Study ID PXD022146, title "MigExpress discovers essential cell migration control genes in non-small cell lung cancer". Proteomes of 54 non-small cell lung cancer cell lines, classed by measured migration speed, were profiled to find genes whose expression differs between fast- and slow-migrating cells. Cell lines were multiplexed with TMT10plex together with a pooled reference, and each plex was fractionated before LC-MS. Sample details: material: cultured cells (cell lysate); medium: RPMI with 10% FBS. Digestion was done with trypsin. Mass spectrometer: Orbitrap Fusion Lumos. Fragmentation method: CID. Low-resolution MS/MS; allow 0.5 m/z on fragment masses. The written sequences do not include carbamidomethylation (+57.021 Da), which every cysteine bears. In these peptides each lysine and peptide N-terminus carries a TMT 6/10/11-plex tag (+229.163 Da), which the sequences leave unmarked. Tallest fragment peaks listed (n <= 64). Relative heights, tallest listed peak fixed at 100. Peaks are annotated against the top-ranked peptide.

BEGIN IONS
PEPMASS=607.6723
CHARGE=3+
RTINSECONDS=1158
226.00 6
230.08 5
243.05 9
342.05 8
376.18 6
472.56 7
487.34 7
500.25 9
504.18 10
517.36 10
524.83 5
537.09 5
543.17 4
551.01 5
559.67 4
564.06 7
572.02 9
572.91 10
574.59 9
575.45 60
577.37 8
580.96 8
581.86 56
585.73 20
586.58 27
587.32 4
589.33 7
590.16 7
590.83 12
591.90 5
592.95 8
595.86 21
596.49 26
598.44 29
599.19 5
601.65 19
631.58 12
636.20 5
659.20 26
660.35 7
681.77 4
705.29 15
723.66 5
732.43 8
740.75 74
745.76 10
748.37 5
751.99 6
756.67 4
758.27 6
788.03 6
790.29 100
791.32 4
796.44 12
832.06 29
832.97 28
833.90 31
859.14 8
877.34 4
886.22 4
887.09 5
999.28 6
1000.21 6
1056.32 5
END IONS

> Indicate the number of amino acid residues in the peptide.
Number of residues: 11.

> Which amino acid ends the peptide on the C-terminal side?
K, that is, lysine.

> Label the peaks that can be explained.
376.18 y1 +K; 504.18 y2 +Q; 748.37 y4 +MI; 517.36 y6++ +RE; 581.86 y7++ +E; 681.77 y9++ +AE; 745.76 y10++ +Q; 723.66 b10++; 487.34 y2-NH3; 572.91 y7-H2O++; 659.20 b4 or b9++; 601.65 parent-H2O+++

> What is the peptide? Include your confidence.
TQAEEREMIQK (99%)